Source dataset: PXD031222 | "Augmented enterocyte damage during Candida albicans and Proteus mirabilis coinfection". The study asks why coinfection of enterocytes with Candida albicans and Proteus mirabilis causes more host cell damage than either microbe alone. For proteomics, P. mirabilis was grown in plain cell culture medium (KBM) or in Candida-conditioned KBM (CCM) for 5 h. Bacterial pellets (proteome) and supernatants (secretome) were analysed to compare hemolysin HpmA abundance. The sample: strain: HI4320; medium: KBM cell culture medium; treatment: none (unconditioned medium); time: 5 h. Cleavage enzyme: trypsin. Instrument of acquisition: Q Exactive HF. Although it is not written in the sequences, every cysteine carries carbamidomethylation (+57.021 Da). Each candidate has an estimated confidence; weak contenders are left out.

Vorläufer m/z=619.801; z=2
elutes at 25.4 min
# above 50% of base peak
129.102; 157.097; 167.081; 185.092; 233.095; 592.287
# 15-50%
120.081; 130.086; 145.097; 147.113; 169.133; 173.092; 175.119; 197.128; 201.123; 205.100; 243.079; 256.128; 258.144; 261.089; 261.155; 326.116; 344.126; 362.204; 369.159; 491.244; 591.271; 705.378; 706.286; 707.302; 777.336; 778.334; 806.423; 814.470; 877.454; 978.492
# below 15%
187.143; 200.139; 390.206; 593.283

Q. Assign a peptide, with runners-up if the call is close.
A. EMTATLTESQK
Posterior probability: 99%
Other candidates: nothing close

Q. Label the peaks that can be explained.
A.
y1 147.113
y3 362.204
y4 491.244
y5 592.287
y6 705.378
y7 806.423
y8 877.454
y9 978.492
b2 261.089
y1-H2O 129.102
y1-NH3 130.086
y2-NH3 258.144
b2-H2O 243.079
b3-H2O 344.126
a2 233.095
int TA-CO 145.097
int TA 173.092

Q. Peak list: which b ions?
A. b2.

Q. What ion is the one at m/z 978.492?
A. The peak at m/z 978.492 is y9: the last 9 residues (TATLTESQK), charge 1+.

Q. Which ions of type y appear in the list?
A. y1, y3, y4, y5, y6, y7, y8 and y9.